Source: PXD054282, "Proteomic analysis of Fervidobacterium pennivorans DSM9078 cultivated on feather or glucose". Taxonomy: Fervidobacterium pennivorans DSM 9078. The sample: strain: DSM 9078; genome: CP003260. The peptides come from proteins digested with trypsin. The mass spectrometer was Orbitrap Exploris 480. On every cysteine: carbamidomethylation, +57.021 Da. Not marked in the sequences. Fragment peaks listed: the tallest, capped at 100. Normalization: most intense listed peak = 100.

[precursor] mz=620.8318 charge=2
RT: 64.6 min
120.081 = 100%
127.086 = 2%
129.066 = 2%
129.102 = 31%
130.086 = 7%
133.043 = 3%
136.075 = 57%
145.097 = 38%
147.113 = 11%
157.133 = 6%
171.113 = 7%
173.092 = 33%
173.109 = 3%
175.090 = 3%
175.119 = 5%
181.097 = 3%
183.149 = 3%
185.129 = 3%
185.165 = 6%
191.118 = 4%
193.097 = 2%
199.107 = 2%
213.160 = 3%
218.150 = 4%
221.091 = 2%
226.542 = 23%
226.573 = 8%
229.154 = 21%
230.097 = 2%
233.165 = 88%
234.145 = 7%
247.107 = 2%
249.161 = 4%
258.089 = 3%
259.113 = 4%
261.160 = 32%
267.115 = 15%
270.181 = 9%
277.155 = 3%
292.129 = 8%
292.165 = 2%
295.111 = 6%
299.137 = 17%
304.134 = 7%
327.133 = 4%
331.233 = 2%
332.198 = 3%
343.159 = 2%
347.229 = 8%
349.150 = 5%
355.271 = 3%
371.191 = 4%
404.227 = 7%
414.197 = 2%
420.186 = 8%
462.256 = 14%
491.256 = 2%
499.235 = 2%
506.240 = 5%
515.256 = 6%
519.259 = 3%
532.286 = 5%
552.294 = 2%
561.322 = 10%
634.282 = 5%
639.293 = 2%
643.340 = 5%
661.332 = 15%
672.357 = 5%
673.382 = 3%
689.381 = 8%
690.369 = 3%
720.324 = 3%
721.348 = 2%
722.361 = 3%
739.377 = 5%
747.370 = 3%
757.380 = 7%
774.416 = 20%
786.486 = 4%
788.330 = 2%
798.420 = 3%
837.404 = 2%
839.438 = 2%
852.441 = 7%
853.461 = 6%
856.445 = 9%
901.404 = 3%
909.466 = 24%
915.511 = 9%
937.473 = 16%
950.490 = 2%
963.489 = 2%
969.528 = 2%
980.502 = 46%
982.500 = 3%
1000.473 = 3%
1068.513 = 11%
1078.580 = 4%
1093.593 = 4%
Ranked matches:
1) FLAGYQVDLSK | firm
Elemental formula: C58H89N13O17 | Calculated monoisotopic mass: 1239.6499 Da | Share of listed intensity explained: 52% | Cleavages seen: 10 of 10 | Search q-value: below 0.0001 | Protein match: Uncharacterized protein (Ferpe_0597, H9UB34) | Residues the ladder does not order: none
Peak identities: {"F immonium": 120.081, "int AG": 129.066, "y1-H2O+": 129.102, "y1-NH3+": 130.086, "Y immonium": 136.075, "y1+": 147.113, "int LA-CO": 157.133, "int LA": 185.129, "int GY-CO": 193.097, "int GY": 221.091, "a2+": 233.165, "y2+": 234.145, "b2+": 261.160, "int YQ": 292.129, "b3+": 332.198, "int QVD": 343.159, "y3+": 347.229, "int GYQ": 349.150, "int AGYQ": 420.186, "y4+": 462.256, "y5+": 561.322, "y6-NH3+": 672.357, "y6+": 689.381, "y7+": 852.441, "y8+": 909.466, "y9+": 980.502, "y10+": 1093.593}